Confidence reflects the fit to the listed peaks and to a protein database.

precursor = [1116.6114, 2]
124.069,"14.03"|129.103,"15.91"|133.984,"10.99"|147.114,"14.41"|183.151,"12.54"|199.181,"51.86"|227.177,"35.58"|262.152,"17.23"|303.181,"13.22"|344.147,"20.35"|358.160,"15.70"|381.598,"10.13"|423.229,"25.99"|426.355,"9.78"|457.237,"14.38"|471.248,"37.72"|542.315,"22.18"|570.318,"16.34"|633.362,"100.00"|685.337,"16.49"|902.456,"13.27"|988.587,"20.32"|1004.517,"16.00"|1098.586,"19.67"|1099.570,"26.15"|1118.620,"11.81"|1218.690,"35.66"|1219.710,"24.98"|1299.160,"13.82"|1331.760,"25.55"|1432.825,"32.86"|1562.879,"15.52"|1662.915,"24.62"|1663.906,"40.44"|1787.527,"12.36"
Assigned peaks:
  633.362 y5
  199.181 a2
  1663.906 y14 isotope
  471.248 b4
  1218.690 y10
  227.177 b2
  1432.825 y12
  423.229 y3
  1331.760 y11
  1662.915 y14
  344.147 internal-EDV
  988.587 y8
  570.318 b5
  129.103 y1-H2O
  358.160 internal-IED
  147.114 y1
Proposed sequence: LIEDVTETLTENLKPIFEK 99%
PTMs: none
Chemical formula: C101H166N22O34
Theoretical neutral mass: 2231.1937 Da
Error: +6.5 ppm
Intensity explained: 64%
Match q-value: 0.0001
Organism: Saccharomyces cerevisiae
Neutral mass: 2231.208 Da
Order not fixed by the main ion series: E3-D4, T6-E7, T10-E11, N12-K14, P15-I16, F17-E18

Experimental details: Species: Saccharomyces cerevisiae. Sample details: material: mitochondria; genotype: fmp40 deletion; method: Orbitrap Exploris 480, DDA positive mode. Enzymatic digestion was performed using trypsin. Fragmentation = HCD.